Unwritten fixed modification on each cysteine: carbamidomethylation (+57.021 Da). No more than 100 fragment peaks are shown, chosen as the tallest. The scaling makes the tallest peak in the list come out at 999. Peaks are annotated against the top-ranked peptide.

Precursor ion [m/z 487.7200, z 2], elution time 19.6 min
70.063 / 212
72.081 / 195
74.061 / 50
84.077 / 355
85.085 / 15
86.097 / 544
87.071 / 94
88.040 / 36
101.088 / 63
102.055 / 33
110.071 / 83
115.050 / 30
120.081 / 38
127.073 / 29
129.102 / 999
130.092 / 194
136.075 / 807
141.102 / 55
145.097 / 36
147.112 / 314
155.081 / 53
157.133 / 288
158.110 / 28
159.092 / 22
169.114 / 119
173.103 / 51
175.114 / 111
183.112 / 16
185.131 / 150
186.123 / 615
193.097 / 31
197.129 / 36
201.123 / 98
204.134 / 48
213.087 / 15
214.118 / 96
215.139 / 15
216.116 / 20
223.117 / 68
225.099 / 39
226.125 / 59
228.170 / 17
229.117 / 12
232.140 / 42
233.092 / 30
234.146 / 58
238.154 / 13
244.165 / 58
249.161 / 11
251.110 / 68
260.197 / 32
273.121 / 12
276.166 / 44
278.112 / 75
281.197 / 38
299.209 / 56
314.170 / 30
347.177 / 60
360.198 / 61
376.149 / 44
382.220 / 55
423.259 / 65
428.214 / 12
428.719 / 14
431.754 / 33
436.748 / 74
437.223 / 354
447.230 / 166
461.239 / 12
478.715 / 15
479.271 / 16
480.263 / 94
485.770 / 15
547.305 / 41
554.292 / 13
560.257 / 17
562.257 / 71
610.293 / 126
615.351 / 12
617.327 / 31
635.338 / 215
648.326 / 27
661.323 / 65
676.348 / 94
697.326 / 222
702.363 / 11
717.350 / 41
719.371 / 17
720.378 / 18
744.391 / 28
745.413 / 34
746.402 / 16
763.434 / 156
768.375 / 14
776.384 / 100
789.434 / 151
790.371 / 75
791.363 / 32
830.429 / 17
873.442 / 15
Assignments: 115.050 is b2, 136.075 is immonium Y, 278.112 is b3, 360.198 is y3, 447.230 is y4, 478.715 is p-18^2, 610.293 is y5, 697.326 is y6
Best match: GGYSYSGQR
Reliability: firm, 99%
Modified residues: none
Elemental formula: C41H59N13O15
Backbone bonds with an ion: 5 of 8
Order taken from the database: G7-R9

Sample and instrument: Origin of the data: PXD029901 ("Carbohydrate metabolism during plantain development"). The sample analysed here came from Musa AAB Group. Enzyme: trypsin. Spectrometer: Q Exactive.